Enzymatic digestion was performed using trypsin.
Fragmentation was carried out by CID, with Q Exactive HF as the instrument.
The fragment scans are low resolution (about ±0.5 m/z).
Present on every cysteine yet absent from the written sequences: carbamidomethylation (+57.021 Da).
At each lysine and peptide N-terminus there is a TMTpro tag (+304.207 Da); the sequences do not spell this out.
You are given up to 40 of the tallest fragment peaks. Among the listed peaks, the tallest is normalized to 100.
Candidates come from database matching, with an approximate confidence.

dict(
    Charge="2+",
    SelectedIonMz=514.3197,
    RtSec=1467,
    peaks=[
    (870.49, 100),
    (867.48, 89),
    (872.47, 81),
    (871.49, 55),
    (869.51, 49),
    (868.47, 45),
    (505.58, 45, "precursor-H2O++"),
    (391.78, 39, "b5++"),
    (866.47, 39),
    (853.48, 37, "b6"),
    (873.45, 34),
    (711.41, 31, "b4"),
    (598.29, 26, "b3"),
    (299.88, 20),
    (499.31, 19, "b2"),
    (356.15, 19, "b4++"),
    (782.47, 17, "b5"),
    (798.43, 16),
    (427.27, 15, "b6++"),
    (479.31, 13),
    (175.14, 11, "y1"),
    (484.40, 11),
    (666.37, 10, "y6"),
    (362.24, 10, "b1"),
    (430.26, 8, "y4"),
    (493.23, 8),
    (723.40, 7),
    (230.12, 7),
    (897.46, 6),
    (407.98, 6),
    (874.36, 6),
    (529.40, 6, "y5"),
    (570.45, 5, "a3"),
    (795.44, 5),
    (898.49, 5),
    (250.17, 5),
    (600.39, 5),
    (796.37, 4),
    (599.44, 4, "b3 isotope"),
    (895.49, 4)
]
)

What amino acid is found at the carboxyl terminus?
It is arginine (R).

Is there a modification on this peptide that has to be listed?
Nope.

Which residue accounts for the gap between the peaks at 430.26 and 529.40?
The step is 99.14; valine (V) has residue mass 99.07 and matches it.

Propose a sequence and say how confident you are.
GHVIAAR
Certainty: confident

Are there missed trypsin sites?
There are none.

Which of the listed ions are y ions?
y1, y4, y5 and y6.